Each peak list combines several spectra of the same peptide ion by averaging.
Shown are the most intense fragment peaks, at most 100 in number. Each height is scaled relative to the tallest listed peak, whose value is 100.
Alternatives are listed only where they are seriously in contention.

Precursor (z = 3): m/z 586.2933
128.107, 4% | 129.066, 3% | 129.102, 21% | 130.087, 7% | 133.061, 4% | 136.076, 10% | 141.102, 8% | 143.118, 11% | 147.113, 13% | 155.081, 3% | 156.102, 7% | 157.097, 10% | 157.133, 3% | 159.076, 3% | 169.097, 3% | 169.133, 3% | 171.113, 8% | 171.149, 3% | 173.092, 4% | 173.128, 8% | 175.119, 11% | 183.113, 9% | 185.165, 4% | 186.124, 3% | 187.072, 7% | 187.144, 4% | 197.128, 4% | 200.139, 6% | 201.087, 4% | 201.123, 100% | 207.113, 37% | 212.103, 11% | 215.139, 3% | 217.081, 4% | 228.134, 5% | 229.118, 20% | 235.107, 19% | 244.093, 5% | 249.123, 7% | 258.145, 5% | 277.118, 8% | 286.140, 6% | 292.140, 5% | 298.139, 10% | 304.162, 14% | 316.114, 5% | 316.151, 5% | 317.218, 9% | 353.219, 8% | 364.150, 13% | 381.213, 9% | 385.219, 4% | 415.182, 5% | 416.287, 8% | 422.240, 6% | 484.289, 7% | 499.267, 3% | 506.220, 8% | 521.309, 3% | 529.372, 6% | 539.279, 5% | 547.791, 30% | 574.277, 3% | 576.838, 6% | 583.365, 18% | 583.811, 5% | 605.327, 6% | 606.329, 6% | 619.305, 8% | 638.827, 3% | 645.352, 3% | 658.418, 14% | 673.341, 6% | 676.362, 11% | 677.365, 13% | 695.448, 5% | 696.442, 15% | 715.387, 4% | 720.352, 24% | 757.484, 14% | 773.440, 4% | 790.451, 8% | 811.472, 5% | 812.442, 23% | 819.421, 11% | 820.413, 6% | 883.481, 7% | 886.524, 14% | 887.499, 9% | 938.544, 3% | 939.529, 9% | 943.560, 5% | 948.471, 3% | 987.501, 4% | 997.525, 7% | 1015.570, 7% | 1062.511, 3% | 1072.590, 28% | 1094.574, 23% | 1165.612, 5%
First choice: DISFEAPNAPH[Carbamidomethyl]VFQK
Match probability: 0.99
Modifications: carbamidomethylation on H11
Elemental formula: C80H117N21O24
Share of listed intensity explained: 35%
Protein: Protein-export protein SecB (secB, P0AG86)
Residues the ladder does not order: D1-I2, F4-E5, F13-Q14
Fragment assignments:
129.102 → y1-18
130.087 → y1-17
147.113 → y1
201.123 → a2
229.118 → b2
258.145 → y2-17
298.139 → b3-18
316.151 → b3
364.150 → internal SFE
422.240 → y3
499.267 → y8^2
521.309 → y4
539.279 → y9-17^2
547.791 → y9^2
574.277 → internal PNAPH[Carbamidomethyl]
638.827 → y11-18^2
673.341 → internal PNAPH[Carbamidomethyl]V
715.387 → y5
812.442 → y6
883.481 → y7
997.525 → y8
1094.574 → y9
1165.612 → y10

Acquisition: This one is from Escherichia coli. Peptide fragmentation: HCD.